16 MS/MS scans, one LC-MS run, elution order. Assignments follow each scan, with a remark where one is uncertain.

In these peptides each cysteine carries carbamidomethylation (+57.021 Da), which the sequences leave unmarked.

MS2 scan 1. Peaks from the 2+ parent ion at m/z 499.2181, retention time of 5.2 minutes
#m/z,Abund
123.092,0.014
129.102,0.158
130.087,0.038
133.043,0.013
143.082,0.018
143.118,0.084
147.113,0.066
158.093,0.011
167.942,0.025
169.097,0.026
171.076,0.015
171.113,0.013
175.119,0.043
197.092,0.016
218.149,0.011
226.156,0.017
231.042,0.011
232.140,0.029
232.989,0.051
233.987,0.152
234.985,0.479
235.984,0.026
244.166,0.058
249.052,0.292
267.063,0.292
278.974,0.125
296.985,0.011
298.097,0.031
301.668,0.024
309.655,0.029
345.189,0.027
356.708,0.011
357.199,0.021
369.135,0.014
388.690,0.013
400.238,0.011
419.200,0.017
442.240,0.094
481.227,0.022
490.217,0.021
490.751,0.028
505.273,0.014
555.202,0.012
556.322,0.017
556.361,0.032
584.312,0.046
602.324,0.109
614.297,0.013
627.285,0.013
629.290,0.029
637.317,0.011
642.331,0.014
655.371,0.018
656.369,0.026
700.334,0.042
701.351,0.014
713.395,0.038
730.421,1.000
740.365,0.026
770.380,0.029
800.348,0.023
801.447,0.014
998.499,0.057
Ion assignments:
  175.119 y1
  232.140 y2
  629.290 y6
  700.334 y7
  419.200 y8++
  298.097 b2
  369.135 b3
  555.202 b5
  158.093 y1-NH3
  133.043 a1
  490.217 prec-H2O++
Putative IDs: {"CHAAN[Deamidated]PNGR": "uncertain, 45%", "CHAANPN[Deamidated]GR": "outside chance, 25%"}
Too few site-determining ions to place the modification firmly.

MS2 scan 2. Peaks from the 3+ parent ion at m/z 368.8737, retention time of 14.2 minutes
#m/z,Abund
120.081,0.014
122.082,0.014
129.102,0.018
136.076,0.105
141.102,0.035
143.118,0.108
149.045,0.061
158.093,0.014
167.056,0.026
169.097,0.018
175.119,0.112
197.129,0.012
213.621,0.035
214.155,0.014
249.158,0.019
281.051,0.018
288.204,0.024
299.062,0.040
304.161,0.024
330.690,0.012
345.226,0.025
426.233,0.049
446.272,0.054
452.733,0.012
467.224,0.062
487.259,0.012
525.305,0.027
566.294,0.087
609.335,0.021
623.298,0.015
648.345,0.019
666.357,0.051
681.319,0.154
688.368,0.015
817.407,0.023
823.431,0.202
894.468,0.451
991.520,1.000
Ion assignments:
  175.119 y1
  304.161 y2
  467.224 y3
  566.294 y4
  681.319 y5
  823.431 y6
  894.468 y7
  991.520 y8
  158.093 y1-NH3
  487.259 y8-H2O++
  141.102 int PA-CO
  169.097 int PA
  214.155 int AK[Methyl]
  426.233 int PAK[Methyl]D
  525.305 int PAK[Methyl]DV
  688.368 int PAK[Methyl]DVY
  136.076 imm Y
Putative IDs: {"LPAK[Methyl]DVYER": "probable, 90%"}
Formula: C50H81N13O15 | Precursor mass error: +1.6 ppm | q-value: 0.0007 | Taxon: Homo sapiens

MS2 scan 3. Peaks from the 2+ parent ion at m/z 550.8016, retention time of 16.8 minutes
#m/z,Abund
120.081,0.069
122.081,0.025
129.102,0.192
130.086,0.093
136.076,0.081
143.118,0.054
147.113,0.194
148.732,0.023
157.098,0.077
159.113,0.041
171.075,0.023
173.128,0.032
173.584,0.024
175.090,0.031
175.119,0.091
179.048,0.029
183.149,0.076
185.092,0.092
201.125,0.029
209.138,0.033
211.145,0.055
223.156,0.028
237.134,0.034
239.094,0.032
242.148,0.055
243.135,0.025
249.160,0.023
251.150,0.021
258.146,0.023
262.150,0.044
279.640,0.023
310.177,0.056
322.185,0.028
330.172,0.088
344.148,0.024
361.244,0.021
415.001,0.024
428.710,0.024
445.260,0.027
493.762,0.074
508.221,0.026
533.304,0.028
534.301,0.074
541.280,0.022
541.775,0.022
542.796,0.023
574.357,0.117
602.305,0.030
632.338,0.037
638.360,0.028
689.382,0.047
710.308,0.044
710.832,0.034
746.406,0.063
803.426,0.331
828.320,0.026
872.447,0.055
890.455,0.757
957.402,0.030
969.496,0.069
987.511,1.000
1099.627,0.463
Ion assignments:
  147.113 y1
  361.244 y3
  574.357 y5
  689.382 y6
  746.406 y7
  803.426 y8
  890.455 y9
  987.511 y10
  211.145 b2
  129.102 y1-H2O
  130.086 y1-NH3
  872.447 y9-H2O
  969.496 y10-H2O
  183.149 a2
  157.098 int PS-CO
  185.092 int PS
  258.146 int K[Formyl]T
Putative IDs: {"IPSGGDGK[Formyl]TLK": "probable, 90%"}
Formula: C47H81N13O17 | Precursor mass error: +1.2 ppm | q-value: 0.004 | Taxon: Homo sapiens

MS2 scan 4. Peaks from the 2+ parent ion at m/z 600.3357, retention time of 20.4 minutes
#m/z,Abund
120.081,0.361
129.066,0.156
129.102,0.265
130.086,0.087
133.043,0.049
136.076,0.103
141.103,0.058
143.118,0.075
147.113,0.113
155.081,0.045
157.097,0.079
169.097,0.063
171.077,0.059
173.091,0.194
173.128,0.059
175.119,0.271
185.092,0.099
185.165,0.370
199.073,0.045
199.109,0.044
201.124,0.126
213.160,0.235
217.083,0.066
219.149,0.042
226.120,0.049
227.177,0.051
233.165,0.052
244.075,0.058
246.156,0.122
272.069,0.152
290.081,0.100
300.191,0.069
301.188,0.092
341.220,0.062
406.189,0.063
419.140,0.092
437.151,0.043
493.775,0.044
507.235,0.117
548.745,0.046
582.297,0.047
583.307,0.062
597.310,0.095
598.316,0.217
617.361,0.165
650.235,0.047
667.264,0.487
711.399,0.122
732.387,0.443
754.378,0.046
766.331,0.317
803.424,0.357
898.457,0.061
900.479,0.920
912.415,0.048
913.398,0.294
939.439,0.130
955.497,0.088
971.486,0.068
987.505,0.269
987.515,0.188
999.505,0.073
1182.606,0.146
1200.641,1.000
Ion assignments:
  147.113 y1
  617.361 y5
  732.387 y6
  803.424 y7
  900.479 y8
  987.515 y9
  213.160 b2
  300.191 b3
  583.307 b6
  129.102 y1-H2O
  130.086 y1-NH3
  185.165 a2
Putative IDs: {"VLSPADK[Formyl]TNVK": "probable, 90%"}
Formula: C52H90N14O18 | Precursor mass error: +0.9 ppm | Taxon: Homo sapiens

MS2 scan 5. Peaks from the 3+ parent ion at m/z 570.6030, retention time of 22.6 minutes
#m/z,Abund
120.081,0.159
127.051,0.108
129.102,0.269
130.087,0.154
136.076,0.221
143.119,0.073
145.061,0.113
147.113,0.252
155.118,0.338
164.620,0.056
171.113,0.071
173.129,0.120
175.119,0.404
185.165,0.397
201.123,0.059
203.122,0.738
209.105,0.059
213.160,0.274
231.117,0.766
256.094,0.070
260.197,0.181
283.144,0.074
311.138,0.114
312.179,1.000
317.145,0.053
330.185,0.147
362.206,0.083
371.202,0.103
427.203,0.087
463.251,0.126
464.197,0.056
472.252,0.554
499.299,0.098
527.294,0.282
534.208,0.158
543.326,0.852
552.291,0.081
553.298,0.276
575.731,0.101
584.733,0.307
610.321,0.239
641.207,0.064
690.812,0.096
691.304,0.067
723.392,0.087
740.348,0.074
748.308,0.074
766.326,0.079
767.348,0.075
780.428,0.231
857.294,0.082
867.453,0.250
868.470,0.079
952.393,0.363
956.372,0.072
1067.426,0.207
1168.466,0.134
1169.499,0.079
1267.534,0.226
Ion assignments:
  175.119 y1
  312.179 y2
  427.203 y3
  766.326 y6
  952.393 y8
  1067.426 y9
  534.208 y9++
  1168.466 y10
  584.733 y10++
  1267.534 y11
  690.812 y12++
  740.348 y13++
  231.117 b2
  330.185 b3
  748.308 y6-H2O
  575.731 y10-H2O++
  691.304 b13-NH3++
  203.122 a2
  173.129 int VT-CO
  185.165 int VI-CO
  201.123 int VT
  213.160 int VI
Putative IDs: {"VMVIVTDGESHDN[Deamidated]HR": "secure, 99%"}
Formula: C70H112N22O26S | Precursor mass error: +1.9 ppm | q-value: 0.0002 | Taxon: Homo sapiens

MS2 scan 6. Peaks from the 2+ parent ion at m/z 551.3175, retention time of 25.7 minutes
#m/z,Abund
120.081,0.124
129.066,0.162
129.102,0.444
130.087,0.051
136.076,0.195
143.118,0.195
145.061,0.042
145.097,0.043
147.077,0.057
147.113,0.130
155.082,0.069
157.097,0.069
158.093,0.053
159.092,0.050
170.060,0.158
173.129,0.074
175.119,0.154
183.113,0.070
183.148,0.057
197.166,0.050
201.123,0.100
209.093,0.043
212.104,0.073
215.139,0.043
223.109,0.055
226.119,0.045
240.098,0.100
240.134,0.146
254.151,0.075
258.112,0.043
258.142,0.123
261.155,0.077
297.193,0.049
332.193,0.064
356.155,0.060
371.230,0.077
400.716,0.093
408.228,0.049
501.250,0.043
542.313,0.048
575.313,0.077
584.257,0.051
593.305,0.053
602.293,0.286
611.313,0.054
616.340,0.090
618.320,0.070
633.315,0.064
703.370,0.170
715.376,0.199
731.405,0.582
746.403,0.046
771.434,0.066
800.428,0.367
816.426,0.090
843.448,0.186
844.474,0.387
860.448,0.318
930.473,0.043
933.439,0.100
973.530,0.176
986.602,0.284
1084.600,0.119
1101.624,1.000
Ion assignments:
  175.119 y1
  575.313 y5
  731.405 y7
  844.474 y8
  986.602 y9
  258.142 b2
  371.230 b3
  158.093 y1-NH3
  240.134 b2-H2O
  542.313 prec-H2O++
  1101.624 prec
Putative IDs: {"DK[Methyl]IGVELTGR": "favoured, 80%", "D[Methyl]KIGVELTGR": "outside chance, 10%"}
Too few site-determining ions to place the modification firmly.
Taxon: Homo sapiens

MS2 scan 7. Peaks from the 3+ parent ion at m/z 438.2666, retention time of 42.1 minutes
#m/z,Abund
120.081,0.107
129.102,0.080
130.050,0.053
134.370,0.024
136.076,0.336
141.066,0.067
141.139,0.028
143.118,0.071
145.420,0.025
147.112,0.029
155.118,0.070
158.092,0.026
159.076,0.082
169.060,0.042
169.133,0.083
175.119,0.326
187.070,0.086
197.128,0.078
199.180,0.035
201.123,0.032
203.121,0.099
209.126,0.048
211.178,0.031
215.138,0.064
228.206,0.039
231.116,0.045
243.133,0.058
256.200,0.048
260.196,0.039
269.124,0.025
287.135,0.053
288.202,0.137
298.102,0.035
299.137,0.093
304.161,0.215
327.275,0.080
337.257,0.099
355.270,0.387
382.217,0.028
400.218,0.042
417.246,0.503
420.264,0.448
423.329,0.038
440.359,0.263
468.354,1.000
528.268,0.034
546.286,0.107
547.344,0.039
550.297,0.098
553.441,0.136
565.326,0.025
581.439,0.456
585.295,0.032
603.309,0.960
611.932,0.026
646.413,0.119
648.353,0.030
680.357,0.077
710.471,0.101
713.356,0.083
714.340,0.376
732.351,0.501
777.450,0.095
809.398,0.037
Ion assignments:
  175.119 y1
  304.161 y2
  417.246 y3
  209.126 y3++
  546.286 y4
  603.309 y5
  732.351 y6
  256.200 b2
  355.270 b3
  468.354 b4
  581.439 b5
  158.092 y1-NH3
  287.135 y2-NH3
  400.218 y3-NH3
  585.295 y5-H2O
  714.340 y6-H2O
  337.257 b3-H2O
  169.133 b3-H2O++
  228.206 a2
  327.275 a3
  440.359 a4
  553.441 a5
  159.076 int EG-CO
  169.060 int EG-H2O
  187.070 int EG
  215.138 int LE-CO
  243.133 int LE
Putative IDs: {"K[Methyl]LVILEGELER": "probable, 90%"}
Formula: C59H105N15O18 | Precursor mass error: +1.3 ppm | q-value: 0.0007

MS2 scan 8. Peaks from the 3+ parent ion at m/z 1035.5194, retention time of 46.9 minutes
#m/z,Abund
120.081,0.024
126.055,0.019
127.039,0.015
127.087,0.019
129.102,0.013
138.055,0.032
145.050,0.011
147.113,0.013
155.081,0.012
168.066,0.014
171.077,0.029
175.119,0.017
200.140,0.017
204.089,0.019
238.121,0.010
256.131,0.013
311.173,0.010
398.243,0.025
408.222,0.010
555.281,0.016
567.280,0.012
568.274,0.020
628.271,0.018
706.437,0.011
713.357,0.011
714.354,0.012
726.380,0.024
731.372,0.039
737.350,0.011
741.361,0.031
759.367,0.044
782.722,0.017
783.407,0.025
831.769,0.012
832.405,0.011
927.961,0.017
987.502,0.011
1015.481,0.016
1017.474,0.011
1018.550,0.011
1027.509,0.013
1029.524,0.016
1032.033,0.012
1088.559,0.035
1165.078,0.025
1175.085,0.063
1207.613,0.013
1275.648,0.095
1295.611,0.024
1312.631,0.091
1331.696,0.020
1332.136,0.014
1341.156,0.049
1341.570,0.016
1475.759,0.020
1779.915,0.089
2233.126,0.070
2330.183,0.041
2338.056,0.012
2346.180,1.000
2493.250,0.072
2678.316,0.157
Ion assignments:
  175.119 y1
  1312.631 y13
  713.357 y14++
  1779.915 y18
  1032.033 y21++
  1088.559 y22++
  2233.126 y23
  2346.180 y24
  2493.250 y25
  1275.648 y26++
  1475.759 y30++
  155.081 b2
  256.131 b3
  555.281 b6
  759.367 b8
  568.274 y6-H2O
  1295.611 y13-NH3
  1165.078 y24-NH3++
  238.121 b3-H2O
  408.222 b5-H2O
  741.361 b8-H2O
  127.087 a2
  731.372 a8
  1029.524 prec-H2O+++
  171.077 int P[Oxidation]G
  567.280 int P[Oxidation]GP[Oxidation]P[Oxidation]GL
  120.081 imm F
Putative IDs: {"GPTGIEGFP[Oxidation]GP[Oxidation]P[Oxidation]GLP[Oxidation]GAIIP[Oxidation]GQTGNRGPP[Oxidation]GSR": "outside chance, 35%"}

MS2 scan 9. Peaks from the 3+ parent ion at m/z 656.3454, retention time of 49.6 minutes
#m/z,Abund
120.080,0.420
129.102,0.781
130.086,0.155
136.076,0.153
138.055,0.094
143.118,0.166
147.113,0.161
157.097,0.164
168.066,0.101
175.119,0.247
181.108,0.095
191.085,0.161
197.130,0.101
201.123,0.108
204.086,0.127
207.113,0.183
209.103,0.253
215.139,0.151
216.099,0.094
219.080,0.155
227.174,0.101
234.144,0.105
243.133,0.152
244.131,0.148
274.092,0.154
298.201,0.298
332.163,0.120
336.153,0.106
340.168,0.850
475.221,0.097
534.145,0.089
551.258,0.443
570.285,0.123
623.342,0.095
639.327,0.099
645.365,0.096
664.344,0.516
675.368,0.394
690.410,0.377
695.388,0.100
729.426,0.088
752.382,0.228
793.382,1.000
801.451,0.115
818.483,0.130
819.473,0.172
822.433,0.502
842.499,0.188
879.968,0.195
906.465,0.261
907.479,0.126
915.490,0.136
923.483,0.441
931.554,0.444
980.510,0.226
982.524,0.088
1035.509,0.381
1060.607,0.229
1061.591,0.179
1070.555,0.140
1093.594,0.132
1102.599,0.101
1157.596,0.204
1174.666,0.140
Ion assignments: no ion series assigned
Putative IDs: no confident match

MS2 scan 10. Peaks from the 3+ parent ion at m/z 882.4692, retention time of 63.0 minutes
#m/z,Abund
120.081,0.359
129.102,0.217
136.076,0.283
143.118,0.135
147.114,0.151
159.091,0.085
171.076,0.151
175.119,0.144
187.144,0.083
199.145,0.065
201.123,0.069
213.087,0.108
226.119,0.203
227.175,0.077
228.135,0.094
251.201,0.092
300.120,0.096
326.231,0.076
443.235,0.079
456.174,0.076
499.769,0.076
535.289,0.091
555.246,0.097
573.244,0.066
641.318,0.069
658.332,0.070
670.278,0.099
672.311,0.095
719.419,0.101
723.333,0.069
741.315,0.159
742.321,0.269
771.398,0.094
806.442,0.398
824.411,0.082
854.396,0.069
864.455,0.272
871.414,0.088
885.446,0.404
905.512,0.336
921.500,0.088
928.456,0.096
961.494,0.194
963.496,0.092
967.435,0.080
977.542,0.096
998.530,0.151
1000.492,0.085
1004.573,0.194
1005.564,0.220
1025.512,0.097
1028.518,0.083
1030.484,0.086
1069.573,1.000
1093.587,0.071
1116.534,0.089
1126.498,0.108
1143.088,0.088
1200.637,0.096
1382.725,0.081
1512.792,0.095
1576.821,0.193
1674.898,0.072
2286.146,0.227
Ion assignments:
  147.114 y1
  719.419 y7
  806.442 y8
  905.512 y9
  1004.573 y10
  1576.821 y16
  658.332 b6
  771.398 b7
  885.446 b8
  443.235 b8++
  998.530 b9
  499.769 b9++
  1069.573 b10
  535.289 b10++
  641.318 b12++
  129.102 y1-H2O
  201.123 y4-NH3++
  228.135 a3
  300.120 int PDS
Putative IDs: {"TGPMK[Methyl]EINLAPDSSSVVVSGLMVATK": "outside chance, 30%", "TGPMKE[Methyl]INLAPDSSSVVVSGLMVATK": "outside chance, 5%"}
Too few site-determining ions to place the modification firmly.

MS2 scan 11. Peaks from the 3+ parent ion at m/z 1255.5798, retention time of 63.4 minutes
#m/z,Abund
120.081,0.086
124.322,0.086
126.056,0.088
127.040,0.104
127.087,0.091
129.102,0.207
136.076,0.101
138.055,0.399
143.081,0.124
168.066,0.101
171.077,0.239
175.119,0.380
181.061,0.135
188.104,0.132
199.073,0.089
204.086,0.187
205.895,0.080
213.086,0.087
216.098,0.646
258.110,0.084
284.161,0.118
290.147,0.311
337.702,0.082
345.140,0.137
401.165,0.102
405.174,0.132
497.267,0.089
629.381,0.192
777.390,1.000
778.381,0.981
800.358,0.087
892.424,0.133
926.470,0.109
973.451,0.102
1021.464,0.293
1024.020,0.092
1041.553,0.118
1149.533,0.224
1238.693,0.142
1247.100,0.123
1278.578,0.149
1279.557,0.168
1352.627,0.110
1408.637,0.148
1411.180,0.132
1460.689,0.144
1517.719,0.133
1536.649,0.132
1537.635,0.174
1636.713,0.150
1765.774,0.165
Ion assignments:
  175.119 y1
  290.147 y2
  777.390 y6
  892.424 y7
  1021.464 y8
  1279.557 y10
  1537.635 y12
  1636.713 y13
  1765.774 y14
  1517.719 y26++
  216.098 b2
  345.140 b3
  199.073 b2-NH3
  188.104 a2
  213.086 int DP
  258.110 int QE
  136.076 imm Y
Putative IDs: {"SQETGDLDVGGLQETDKIIEVEEEQ[Deamidated]EDPYLNDR": "uncertain, 45%", "SQETGDLDVGGLQ[Deamidated]ETDKIIEVEEEQEDPYLNDR": "outside chance, 5%"}
Too few site-determining ions to place the modification firmly.

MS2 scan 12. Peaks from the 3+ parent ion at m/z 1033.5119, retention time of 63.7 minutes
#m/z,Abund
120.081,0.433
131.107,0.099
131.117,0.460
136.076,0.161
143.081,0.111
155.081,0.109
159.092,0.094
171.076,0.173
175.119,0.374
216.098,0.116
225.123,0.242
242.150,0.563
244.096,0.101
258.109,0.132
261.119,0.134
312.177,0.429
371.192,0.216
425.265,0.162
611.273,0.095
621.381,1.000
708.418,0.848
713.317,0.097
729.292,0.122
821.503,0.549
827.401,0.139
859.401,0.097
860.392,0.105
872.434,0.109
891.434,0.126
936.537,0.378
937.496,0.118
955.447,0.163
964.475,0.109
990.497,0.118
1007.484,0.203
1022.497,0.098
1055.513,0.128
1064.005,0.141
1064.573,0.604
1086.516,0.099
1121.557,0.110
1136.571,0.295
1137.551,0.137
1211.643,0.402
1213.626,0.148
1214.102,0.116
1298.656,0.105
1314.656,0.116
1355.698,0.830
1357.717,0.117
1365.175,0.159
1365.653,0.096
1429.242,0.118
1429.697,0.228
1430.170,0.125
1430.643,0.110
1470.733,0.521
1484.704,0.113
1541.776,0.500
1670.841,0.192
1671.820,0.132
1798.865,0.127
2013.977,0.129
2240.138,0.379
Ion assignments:
  175.119 y1
  312.177 y2
  425.265 y3
  621.381 y5
  708.418 y6
  821.503 y7
  936.537 y8
  1064.573 y9
  1211.643 y10
  1355.698 y12
  1470.733 y13
  1541.776 y14
  1798.865 y16
  2013.977 y18
  1007.484 y18++
  2240.138 y20
  1213.626 y21++
  242.150 b2
  371.192 b3
  859.401 b7
  1429.697 b12
  891.434 y16-NH3++
  1055.513 y19-NH3++
  1484.704 y26-NH3++
  225.123 b2-NH3
  955.447 b8-NH3
  216.098 int SQ
  244.096 int QD
  258.109 int QE
  120.081 imm F
  159.092 imm W
Putative IDs: {"LQETSNWLLSQQ[Deamidated]QADGSFQDLSPVIHR": "uncertain, 50%", "LQETSNWLLSQQQ[Deamidated]ADGSFQDLSPVIHR": "outside chance, 35%", "LQETSNWLLSQ[Deamidated]QQADGSFQDLSPVIHR": "outside chance, 15%"}
Too few site-determining ions to place the modification firmly.
Taxon: Homo sapiens

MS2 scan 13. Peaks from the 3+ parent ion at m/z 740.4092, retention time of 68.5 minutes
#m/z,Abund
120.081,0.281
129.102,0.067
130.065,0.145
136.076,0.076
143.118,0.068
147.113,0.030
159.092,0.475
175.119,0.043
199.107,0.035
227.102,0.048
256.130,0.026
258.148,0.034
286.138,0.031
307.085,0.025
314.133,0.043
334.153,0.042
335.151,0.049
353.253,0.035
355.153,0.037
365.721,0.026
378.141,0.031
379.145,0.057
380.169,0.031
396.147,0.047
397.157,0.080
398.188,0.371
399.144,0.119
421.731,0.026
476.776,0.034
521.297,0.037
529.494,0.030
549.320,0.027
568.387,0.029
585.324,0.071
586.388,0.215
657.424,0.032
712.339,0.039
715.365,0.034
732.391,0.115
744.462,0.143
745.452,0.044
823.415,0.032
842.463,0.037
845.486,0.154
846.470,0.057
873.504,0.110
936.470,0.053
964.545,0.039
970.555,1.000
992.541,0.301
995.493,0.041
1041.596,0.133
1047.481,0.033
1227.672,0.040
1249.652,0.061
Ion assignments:
  147.113 y1
  586.388 y5
  657.424 y6
  744.462 y7
  873.504 y8
  970.555 y9
  1041.596 y10
  521.297 y10++
  1227.672 y11
  258.148 b2
  585.324 b5
  732.391 b6
  845.486 b7
  992.541 b8
  1249.652 b10
  129.102 y1-H2O
  568.387 y5-H2O
  476.776 y9-H2O++
  715.365 b6-NH3
  964.545 a8
  199.107 int PE-CO
  227.102 int PE
  256.130 int SAP
  314.133 int PES
  334.153 int FW
  353.253 int PLK[Methyl]
  120.081 imm F
  159.092 imm W
Putative IDs: {"KEDLVFIFWAPESAPLK[Methyl]SK": "favoured, 80%"}

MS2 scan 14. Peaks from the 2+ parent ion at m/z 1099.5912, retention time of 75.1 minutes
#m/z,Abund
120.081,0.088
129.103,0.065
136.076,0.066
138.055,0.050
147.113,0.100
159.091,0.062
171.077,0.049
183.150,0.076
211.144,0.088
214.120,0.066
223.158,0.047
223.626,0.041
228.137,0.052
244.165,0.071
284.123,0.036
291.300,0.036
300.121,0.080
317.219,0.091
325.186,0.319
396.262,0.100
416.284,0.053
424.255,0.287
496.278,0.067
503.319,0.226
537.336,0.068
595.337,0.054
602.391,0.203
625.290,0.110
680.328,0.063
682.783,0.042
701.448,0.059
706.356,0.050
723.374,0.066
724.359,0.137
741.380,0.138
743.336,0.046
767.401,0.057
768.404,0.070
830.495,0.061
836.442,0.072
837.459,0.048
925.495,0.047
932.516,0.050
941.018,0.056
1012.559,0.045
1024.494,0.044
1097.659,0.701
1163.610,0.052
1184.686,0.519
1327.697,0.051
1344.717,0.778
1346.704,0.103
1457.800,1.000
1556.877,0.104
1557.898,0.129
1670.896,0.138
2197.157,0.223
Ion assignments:
  147.113 y1
  317.219 y3
  416.284 y4
  503.319 y5
  602.391 y6
  701.448 y7
  830.495 y8
  1097.659 y11
  1184.686 y12
  1344.717 y13
  1457.800 y14
  1556.877 y15
  1670.896 y16
  941.018 y18++
  741.380 b7
  129.103 y1-H2O
  1327.697 y13-NH3
  932.516 y18-NH3++
  300.121 b3-H2O
  625.290 b6-NH3
  723.374 b7-H2O
  724.359 b7-NH3
  836.442 b8-H2O
  183.150 int PL-CO
  211.144 int PL
  214.120 int NV
  325.186 int PLN
  424.255 int PLNV
  496.278 int PGIQ[Deamidated]V
  537.336 int PLNVL
Putative IDs: {"DTTPLNVLCSPGIQ[Deamidated]VVSVGIK": "secure, 99%"}
Formula: C96H164N24O32S | Precursor mass error: +0.6 ppm | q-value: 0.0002 | Taxon: Homo sapiens

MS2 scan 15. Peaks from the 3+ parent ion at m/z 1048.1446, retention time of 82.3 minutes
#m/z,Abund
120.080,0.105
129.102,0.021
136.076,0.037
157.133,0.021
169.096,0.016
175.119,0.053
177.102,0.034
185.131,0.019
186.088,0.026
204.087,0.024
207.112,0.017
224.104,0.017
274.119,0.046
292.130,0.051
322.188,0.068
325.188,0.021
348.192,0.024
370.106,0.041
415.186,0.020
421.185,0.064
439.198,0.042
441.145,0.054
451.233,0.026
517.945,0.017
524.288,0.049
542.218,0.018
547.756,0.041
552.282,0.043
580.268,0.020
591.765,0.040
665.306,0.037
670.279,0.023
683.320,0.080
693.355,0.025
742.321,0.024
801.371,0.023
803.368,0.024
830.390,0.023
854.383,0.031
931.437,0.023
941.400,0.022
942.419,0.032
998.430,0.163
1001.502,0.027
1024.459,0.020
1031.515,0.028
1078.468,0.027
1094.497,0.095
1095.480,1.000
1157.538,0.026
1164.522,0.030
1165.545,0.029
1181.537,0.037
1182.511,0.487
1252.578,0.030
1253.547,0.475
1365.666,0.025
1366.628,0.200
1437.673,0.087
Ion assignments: no ion series assigned
Putative IDs: none found

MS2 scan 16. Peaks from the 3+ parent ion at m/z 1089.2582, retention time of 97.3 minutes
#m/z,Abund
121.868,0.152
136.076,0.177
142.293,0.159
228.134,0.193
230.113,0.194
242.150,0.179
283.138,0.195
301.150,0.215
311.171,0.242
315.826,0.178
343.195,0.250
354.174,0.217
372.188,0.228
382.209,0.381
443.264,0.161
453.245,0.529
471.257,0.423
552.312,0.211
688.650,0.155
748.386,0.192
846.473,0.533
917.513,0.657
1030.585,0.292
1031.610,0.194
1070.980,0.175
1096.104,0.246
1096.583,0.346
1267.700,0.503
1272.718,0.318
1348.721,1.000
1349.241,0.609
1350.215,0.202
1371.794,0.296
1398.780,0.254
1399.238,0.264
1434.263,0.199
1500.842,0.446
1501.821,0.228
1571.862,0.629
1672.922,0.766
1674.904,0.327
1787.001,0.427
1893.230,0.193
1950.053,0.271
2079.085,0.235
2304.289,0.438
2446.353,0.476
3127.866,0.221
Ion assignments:
  846.473 y8
  917.513 y9
  1030.585 y10
  1272.718 y12
  1371.794 y13
  1500.842 y14
  1571.862 y15
  1672.922 y16
  1096.104 y20++
  2304.289 y21
  2446.353 y23
  1348.721 y25++
  228.134 b3
  471.257 b6
  311.171 b4-H2O
  382.209 b5-H2O
  453.245 b6-H2O
  552.312 b7-H2O
  443.264 a6
  230.113 int GAT
  242.150 int AAV
  301.150 int GATA
  136.076 imm Y
Putative IDs: {"VGATAAVYSAAILEYLTAEVLELAGNASK[Methyl]DLK": "outside chance, 30%", "VGATAAVYSAAILEYLTAEVLELAGNASKD[Methyl]LK": "outside chance, 5%"}
Too few site-determining ions to place the modification firmly.

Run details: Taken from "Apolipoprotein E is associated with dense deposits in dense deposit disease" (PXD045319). Derived from Homo sapiens. FFPE kidney sections; glomeruli laser-microdissected, heat-extracted in Tris/zwittergent, reduced (TCEP), alkylated, trypsin/LysC digested; nanoLC C18 80-min gradient, DDA on Orbitrap Exploris 480 or Q Exactive HF. Sample details: material: laser-microdissected glomeruli (FFPE kidney biopsy). Proteins were cut into peptides with trypsin.